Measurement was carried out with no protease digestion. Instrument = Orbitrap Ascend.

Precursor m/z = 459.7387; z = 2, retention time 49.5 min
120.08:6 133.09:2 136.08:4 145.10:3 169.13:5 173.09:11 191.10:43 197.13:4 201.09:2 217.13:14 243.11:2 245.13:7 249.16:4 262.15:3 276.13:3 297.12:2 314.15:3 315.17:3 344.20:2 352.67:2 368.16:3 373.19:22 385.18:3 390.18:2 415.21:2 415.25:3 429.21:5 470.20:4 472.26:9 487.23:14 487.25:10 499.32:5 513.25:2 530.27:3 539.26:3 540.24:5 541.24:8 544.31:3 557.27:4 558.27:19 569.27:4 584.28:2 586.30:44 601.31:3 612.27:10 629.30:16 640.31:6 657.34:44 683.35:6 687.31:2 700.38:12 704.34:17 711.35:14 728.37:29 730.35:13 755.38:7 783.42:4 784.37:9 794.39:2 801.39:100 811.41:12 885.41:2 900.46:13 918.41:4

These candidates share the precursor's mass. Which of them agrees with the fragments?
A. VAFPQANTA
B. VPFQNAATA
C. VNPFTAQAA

B, sequence VPFQNAATA. A count of matched b and y ions gives 2 for A, 7 for B and 0 for C.

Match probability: 99%
Matched peaks: [(120.08, "imm. F"), (169.13, "a2"), (173.09, "y2-H2O"), (191.10, "y2"), (197.13, "b2"), (217.13, "PF-CO internal"), (243.11, "QN internal"), (245.13, "PF internal"), (276.13, "FQ internal"), (314.15, "QNA internal"), (315.17, "y4-H2O"), (344.20, "b3"), (373.19, "PFQ internal"), (385.18, "QNAA internal"), (390.18, "FQN internal"), (429.21, "y5-H2O"), (472.26, "b4"), (487.23, "PFQN internal"), (557.27, "y6-H2O"), (558.27, "PFQNA internal"), (569.27, "b5-NH3"), (586.30, "b5"), (640.31, "b6-NH3"), (657.34, "b6"), (700.38, "a7"), (704.34, "y7-H2O"), (711.35, "b7-NH3"), (728.37, "b7"), (801.39, "y8-H2O"), (811.41, "b8-H2O")]